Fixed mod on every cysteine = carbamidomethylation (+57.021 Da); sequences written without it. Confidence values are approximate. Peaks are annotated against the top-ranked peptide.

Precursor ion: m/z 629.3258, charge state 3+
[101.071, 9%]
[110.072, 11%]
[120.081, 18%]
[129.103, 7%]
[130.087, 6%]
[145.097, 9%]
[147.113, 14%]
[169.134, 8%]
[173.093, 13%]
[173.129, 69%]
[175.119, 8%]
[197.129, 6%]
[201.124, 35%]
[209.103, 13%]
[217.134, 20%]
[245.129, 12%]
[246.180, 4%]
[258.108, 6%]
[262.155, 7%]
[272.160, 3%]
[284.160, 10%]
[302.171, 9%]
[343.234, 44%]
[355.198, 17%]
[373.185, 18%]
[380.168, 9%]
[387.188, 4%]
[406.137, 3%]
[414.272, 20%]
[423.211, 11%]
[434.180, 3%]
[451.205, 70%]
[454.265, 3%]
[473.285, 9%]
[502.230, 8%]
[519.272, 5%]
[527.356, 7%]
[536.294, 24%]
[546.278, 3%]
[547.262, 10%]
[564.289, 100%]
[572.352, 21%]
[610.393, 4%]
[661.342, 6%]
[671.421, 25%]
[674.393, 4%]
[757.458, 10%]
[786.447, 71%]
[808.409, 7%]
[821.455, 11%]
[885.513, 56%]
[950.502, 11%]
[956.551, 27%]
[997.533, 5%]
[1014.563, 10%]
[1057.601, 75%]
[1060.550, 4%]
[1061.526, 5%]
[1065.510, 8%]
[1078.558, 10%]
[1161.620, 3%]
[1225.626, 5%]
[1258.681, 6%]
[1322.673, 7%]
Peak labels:
* 147.113 = y1
* 246.180 = y2
* 343.234 = y3
* 414.272 = y4
* 527.356 = y5
* 674.393 = y6
* 821.455 = y7
* 950.502 = y8
* 1078.558 = y9
* 1225.626 = y10
* 1322.673 = y11
* 209.103 = b2
* 380.168 = b4
* 451.205 = b5
* 564.289 = b6
* 661.342 = b7
* 808.409 = b8
* 1065.510 = b10
* 129.103 = y1-H2O
* 130.087 = y1-NH3
* 610.393 = y6-CH4SO
* 757.458 = y7-CH4SO
* 1014.563 = y9-CH4SO
* 1060.550 = y9-H2O
* 1061.526 = y9-NH3
* 1258.681 = y11-CH4SO
* 434.180 = b5-NH3
* 546.278 = b6-H2O
* 547.262 = b6-NH3
* 423.211 = a5
* 536.294 = a6
* 373.185 = int. PFQ
* 502.230 = int. PFQE
* 101.071 = imm. Q
* 110.072 = imm. H
* 120.081 = imm. F
Putative peptide: HAGNALPFQEFM[+15.9949]IAPVK
How sure: 0.99
PTMs: oxidation on M12
Mass error: -0.0 ppm
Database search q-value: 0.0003
Protein's organism: Trypanosoma brucei
Neutral mass: 1884.956 Da
Order taken from the database: H1-A2, G3-N4

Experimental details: Source species: Trypanosoma brucei. The peptides result from digestion with trypsin. The mass spectrometer used for acquisition was Q Exactive. Multiply charged fragments may be listed at their singly charged m/z, since the data were charge-deconvoluted.